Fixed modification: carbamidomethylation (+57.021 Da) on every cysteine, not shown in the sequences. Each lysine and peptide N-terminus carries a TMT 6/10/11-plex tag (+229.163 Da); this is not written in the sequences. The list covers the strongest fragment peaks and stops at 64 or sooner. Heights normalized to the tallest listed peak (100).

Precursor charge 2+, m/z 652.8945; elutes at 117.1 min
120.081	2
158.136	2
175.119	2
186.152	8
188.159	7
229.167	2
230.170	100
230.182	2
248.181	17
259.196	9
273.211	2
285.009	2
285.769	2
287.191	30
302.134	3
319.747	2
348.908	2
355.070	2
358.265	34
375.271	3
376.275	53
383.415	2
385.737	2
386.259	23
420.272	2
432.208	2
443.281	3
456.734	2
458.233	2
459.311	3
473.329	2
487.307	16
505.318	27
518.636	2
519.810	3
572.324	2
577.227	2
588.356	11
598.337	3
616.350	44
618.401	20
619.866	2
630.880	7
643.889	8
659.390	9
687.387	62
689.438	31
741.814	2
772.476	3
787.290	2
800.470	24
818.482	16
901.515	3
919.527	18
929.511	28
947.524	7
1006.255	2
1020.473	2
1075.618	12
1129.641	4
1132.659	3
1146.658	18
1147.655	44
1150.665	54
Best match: GVTEAIEK, probability 0.99
Mods: only the fixed ones
Molecular formula: C52[13C]8H103N11[15N]2O18
Monoisotopic mass: 1303.7753 Da
Bond coverage: 7 of 7
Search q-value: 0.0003
Protein's organism: Homo sapiens
Residues whose order the peaks leave open: none
Peak assignments:
230.170  tag ion
259.196  a_1
287.191  b_1
302.134  int. TEA
358.265  a_2
376.275  y_1
386.259  b_2
459.311  a_3
487.307  b_3
505.318  y_2
588.356  a_4
598.337  b_4-H2O
616.350  b_4
618.401  y_3
643.889  precursor-H2O^2
659.390  a_5
687.387  b_5
689.438  y_4
772.476  a_6
800.470  b_6
818.482  y_5
901.515  y_6-H2O
919.527  y_6
929.511  b_7

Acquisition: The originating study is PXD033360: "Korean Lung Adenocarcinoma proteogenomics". This one is from Homo sapiens. Protein cleavage by trypsin. Instrument: Q Exactive; fragmentation: HCD.